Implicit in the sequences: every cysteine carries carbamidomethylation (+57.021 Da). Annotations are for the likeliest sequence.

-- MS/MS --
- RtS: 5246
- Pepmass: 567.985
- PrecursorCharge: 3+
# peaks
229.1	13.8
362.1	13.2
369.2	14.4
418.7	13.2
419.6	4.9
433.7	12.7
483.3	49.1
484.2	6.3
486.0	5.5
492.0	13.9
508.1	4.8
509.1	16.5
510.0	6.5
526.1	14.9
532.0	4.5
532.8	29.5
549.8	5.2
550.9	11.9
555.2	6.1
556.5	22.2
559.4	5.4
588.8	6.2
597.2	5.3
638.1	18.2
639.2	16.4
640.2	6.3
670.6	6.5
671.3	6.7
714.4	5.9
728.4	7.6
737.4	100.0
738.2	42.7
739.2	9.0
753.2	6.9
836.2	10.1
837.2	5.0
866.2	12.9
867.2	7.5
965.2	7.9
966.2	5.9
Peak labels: 229.1 -> b2; 362.1 -> y3; 369.2 -> y6++; 418.7 -> y7++; 433.7 -> b9++; 483.3 -> b10++; 492.0 -> y4-NH3; 508.1 -> b5-H2O; 509.1 -> y4; 510.0 -> y4 isotope; 526.1 -> b5; 532.8 -> b11++; 597.2 -> b12++; 638.1 -> y5; 714.4 -> b14++; 728.4 -> y14-H2O++; 737.4 -> y14++; 753.2 -> b8; 836.2 -> y7; 837.2 -> y7 isotope; 866.2 -> b9; 867.2 -> b9 isotope; 965.2 -> b10; 966.2 -> b10 isotope
Match: IDPSILGGLVVEFSQK (confidence 99%)
Theoretical neutral mass: 1700.9349 Da
Matched intensity: 70%
Order taken from the database: I1-D2, P3-I5, L6-G8, Q15-K16

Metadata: Protease for the digest: trypsin. Fragmentation by CID. Fragments were measured at unit resolution, so match them within 0.5 m/z.